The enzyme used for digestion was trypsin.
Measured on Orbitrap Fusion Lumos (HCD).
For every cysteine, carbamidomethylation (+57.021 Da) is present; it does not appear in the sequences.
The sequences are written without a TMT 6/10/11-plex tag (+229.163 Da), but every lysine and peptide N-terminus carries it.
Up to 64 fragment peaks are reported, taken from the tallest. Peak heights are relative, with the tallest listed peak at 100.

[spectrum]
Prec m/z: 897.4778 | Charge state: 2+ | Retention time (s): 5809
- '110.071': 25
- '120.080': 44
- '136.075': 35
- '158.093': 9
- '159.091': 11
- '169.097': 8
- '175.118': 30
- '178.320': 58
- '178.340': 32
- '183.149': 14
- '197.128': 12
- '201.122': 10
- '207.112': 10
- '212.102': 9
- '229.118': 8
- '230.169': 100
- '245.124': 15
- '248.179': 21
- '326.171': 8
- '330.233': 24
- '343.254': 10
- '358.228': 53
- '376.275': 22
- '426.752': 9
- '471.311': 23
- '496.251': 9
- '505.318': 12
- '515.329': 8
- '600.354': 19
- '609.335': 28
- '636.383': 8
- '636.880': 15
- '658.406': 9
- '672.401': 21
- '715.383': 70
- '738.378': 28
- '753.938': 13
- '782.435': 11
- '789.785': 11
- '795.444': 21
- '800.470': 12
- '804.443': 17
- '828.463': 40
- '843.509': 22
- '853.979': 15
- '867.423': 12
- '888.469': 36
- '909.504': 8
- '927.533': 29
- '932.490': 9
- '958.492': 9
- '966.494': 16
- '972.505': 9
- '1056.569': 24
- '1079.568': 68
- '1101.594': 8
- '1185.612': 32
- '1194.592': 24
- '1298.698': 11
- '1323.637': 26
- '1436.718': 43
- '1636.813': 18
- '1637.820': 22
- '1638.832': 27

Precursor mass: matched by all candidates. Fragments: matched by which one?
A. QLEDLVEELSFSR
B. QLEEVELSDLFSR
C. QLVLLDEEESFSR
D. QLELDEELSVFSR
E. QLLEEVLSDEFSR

Answer: A
Counting the matched b and y ions gives 19 for A, 9 for B, 7 for C, 9 for D and 5 for E.

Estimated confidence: very high, 99%
Fragment annotation: 230.169 [intact tag], 715.383 [b(4)], 1079.568 [y(9)], 358.228 [b(1)], 120.080 [imm. F], 1436.718 [y(12)], 828.463 [b(5)], 888.469 [parent-H2O(2+)], 1185.612 [b(8)], 175.118 [y(1)], 927.533 [b(6)], 609.335 [y(5)], 738.378 [y(6)], 1323.637 [y(11)], 330.233 [a(1)], 1194.592 [y(10)], 1056.569 [b(7)], 471.311 [b(2)], 600.354 [b(3)], 966.494 [y(8)], 245.124 [y(2)-NH3], 867.423 [y(7)], 800.470 [a(5)], 1298.698 [b(9)], 201.122 [int. LS], 158.093 [y(1)-NH3], 496.251 [y(4)], 229.118 [int. DL]